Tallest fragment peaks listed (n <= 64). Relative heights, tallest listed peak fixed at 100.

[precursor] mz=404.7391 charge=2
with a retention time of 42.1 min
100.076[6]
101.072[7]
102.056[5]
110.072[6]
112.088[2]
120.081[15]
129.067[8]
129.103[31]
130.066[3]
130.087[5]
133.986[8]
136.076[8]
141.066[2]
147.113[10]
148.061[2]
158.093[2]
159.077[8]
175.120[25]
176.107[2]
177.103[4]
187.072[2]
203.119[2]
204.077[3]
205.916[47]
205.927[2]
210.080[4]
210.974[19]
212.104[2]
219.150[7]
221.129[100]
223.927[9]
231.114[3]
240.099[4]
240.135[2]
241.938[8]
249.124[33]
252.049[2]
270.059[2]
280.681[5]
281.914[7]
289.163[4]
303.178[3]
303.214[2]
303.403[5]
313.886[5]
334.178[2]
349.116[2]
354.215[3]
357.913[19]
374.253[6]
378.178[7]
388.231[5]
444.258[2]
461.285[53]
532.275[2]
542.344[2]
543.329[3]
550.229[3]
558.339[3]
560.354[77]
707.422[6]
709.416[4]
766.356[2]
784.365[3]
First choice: TFVSAKR [99%]
Chemical formula: C36H61N11O10
Calculated mass: 807.4603 Da
Precursor mass error: +4.2 ppm
Intensity explained: 55%
Cleavages seen: 6 of 6
Order not fixed by the main ion series: none
Peak annotations: 112.088 immonium R-NH3, 120.081 immonium F, 141.066 int. SA-H2O, 158.093 y1-NH3, 159.077 int. SA, 175.120 y1, 221.129 a2, 231.114 b2-H2O, 249.124 b2, 280.681 y5++, 303.214 y2, 334.178 int. FVS, 354.215 y6++, 374.253 y3, 444.258 y4-NH3, 461.285 y4, 542.344 y5-H2O, 543.329 y5-NH3, 560.354 y5, 707.422 y6

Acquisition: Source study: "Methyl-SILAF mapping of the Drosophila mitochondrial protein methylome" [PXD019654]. In terms of species, the sample is from Drosophila melanogaster. Protease for the digest: trypsin. How were the ions fragmented? By HCD.